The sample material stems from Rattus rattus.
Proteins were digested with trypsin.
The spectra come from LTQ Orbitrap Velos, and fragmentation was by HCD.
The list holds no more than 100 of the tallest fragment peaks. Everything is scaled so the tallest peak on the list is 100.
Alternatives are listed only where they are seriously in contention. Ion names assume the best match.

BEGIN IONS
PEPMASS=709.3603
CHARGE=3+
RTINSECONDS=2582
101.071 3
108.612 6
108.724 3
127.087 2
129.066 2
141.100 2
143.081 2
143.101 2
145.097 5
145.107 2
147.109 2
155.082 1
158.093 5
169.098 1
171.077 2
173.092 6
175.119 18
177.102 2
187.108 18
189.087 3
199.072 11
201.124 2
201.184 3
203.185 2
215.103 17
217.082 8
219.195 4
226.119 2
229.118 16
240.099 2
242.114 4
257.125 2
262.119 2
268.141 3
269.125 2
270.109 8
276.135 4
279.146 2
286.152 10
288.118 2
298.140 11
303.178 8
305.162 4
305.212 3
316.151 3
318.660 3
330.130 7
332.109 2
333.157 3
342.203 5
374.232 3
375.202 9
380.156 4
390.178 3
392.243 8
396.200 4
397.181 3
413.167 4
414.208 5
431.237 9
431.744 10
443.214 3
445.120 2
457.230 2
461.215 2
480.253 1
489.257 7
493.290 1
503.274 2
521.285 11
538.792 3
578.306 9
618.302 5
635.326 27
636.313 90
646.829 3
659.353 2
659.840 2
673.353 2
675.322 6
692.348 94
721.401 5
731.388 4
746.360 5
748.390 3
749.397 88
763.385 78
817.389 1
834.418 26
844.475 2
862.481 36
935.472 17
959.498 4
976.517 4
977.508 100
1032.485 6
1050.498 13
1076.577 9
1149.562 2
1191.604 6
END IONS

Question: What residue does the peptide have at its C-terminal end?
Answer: R, that is, arginine.

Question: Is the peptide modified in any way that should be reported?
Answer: Yes, the peptide is modified: an iTRAQ 8-plex tag on the N-terminus.

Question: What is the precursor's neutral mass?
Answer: 2125.059 Da, i.e. (m/z − 1.00728) × 3.

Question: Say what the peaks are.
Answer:
175.119,y_1 +R
303.178,y_2 +Q
431.237,y_3 +Q
578.306,y_4 +F
635.326,y_5 +G
692.348,y_6 +G
763.385,y_7 +A
834.418,y_8 +A
935.472,y_9 +T
1050.498,y_10 +D
1149.562,y_11 +V
392.243,b_1 +(itraq8)-S
521.285,b_2 +E
636.313,b_3 +D
749.397,b_4 +L
862.481,b_5 +L
977.508,b_6 +D
1076.577,b_7 +V
1191.604,b_8 +D
158.093,y_1-NH3
286.152,y_2-NH3
414.208,y_3-NH3
675.322,y_6-NH3
746.360,y_7-NH3
817.389,y_8-NH3
1032.485,y_10-H2O
503.274,b_2-H2O
618.302,b_3-H2O
731.388,b_4-H2O
844.475,b_5-H2O
959.498,b_6-H2O
493.290,a_2
721.401,a_4
129.066,int AG
143.081,int AA
145.097,int TA-CO
155.082,int TA-H2O
173.092,int TA
187.108,int DV-CO
189.087,int DT-CO
199.072,int DT-H2O
201.124,int DL-CO
215.103,int DV
217.082,int DT
229.118,int DL
257.125,int QQ
262.119,int GGF
270.109,int DTA-H2O
276.135,int FQ
288.118,int DTA
298.140,int VDT-H2O
316.151,int VDT
330.130,int DVD
333.157,int GFQ
342.203,int DLL
390.178,int GGFQ
443.214,int LDVD
457.230,int DLLD
461.215,int GFQQ
101.071,immonium Q
305.212,intact tag

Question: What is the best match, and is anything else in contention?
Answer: (itraq8)-SEDLLDVDTAAGGFQQR
Chance of being right: 99%

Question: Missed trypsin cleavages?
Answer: No missed sites.

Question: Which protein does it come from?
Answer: F-box only protein 3 (Fbxo3, D4ABP9, Rattus norvegicus), residues 171 to 187.

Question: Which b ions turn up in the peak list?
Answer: b1, b2, b3, b4, b5, b6, b7 and b8.

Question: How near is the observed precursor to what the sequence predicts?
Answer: Theoretical m/z = 709.3604, thus error = -0.2 ppm.